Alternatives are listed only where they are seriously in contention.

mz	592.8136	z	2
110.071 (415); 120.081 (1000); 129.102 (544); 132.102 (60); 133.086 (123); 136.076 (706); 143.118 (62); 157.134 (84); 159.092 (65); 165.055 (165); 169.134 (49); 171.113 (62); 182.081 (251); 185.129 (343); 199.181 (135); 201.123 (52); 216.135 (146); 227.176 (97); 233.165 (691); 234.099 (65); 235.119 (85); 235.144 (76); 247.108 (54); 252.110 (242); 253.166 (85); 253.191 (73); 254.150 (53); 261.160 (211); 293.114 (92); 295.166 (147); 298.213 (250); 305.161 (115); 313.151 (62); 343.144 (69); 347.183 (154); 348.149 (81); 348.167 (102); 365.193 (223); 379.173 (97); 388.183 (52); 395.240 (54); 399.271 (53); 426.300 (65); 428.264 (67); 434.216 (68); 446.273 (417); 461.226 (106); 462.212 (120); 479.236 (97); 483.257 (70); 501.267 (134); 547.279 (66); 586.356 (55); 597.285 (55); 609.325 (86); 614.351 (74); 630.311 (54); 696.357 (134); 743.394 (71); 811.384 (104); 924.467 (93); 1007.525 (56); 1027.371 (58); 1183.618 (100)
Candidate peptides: {"IFLDSKGLEY": 0.99}
Modifications: none | Formula: C56H85N11O17 | Theoretical neutral mass: 1183.6125 Da | Precursor error: +0.1 ppm | Explained intensity: 35% | Bond coverage: 5 of 9 | Protein: Regulator of nonsense transcripts 3A (UPF3A, Q9H1J1) | Location: 135-144 | Organism: Homo sapiens
Fragment annotation:
120.081 → imm F
136.076 → imm Y
182.081 → y(1)
233.165 → a(2)
261.160 → b(2)
293.114 → y(2)-H2O
388.183 → internal DSKG
609.325 → y(5)
696.357 → y(6)
811.384 → y(7)
924.467 → y(8)

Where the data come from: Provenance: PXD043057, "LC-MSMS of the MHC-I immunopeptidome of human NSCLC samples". The sample derives from Homo sapiens. Sample conditions: material: lung tumor tissue; clinical group: non-small cell lung carcinoma; extract: MHC class I immunoprecipitation (W6/32), eluted peptides. These are peptides measured without any protease digest. The experiment used orbitrap as its mass spectrometer.